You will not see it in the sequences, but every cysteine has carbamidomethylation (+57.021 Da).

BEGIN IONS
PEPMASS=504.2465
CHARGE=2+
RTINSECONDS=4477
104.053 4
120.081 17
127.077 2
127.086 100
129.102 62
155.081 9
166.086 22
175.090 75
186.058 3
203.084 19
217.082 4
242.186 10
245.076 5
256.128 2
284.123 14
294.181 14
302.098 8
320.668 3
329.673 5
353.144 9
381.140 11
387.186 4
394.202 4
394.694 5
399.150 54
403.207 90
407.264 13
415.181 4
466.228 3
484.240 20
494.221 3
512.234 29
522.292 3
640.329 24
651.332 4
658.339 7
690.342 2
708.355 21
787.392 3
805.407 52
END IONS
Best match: AMPGEDLKF, 0.99
PTMs: none
Formula: C45H70N10O14S
Precursor mass error: -0.9 ppm
Explained intensity: 82%
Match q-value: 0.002
Source protein: Elongation factor Tu, mitochondrial (TUFM, P49411)
Position in protein: 401-409
Neutral mass: 1006.478 Da
Fragment matches: 127.09 = int PG-CO; 403.21 = y7^2; 175.09 = a2; 399.15 = int PGED; 805.41 = y7; 512.23 = int PGEDL; 640.33 = int PGEDLK; 166.09 = y1; 708.36 = y6; 203.08 = b2; 120.08 = immonium F; 284.12 = int PGE; 294.18 = y2; 407.26 = y3; 242.19 = int LK; 155.08 = int PG; 302.10 = int GED; 245.08 = int ED; 394.69 = y7-NH3^2; 415.18 = int GEDL; 104.05 = immonium M; 217.08 = int ED-CO; 394.20 = y7-H2O^2; 651.33 = y5; 522.29 = y4; 787.39 = y7-H2O; 690.34 = y6-H2O

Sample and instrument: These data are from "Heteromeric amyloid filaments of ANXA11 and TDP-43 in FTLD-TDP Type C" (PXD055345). Sample: Homo sapiens. The sample: material: prefrontal cortex, sarkosyl-insoluble filament extract; clinical group: FTLD-TDP type C; extract: sarkosyl-insoluble, chymotrypsin digest; fraction: 2. The protease used was chymotrypsin. Fragmentation was carried out by HCD, with Q Exactive Plus as the instrument.